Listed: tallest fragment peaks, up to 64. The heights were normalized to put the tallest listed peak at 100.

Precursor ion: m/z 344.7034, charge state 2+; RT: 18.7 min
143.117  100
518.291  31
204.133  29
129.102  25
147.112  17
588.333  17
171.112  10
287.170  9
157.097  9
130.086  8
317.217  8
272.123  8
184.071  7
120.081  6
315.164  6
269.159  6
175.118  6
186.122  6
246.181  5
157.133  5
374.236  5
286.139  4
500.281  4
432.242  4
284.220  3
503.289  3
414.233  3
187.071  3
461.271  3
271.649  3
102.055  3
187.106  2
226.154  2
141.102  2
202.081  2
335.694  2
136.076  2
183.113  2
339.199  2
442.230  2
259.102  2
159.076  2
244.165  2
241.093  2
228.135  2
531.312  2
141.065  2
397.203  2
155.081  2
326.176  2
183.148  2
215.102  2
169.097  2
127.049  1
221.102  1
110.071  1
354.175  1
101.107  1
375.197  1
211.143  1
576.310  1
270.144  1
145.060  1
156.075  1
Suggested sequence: GIGSGIGK [0.99]
Mods: none; Formula: C29H53N9O10; Precursor error: +1.0 ppm; Explained intensity: 69%; Bonds covered: 6 of 7; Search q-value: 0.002
Matched peaks: 147.11 y1, 204.13 y2, 317.22 y3, 374.24 y4, 461.27 y5, 518.29 y6, 171.11 b2, 228.14 b3, 315.16 b4, 129.10 y1-H2O, 130.09 y1-NH3, 186.12 y2-H2O, 187.11 y2-NH3, 500.28 y6-H2O, 354.18 b5-H2O, 143.12 a2, 287.17 a4, 335.69 prec-H2O(2+), 127.05 int. GS-H2O, 145.06 int. GS, 184.07 int. GSG-H2O, 202.08 int. GSG, 101.11 imm. K

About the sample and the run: Protein cleavage by trypsin. Peptides were fragmented with HCD and the spectra were recorded on Q Exactive.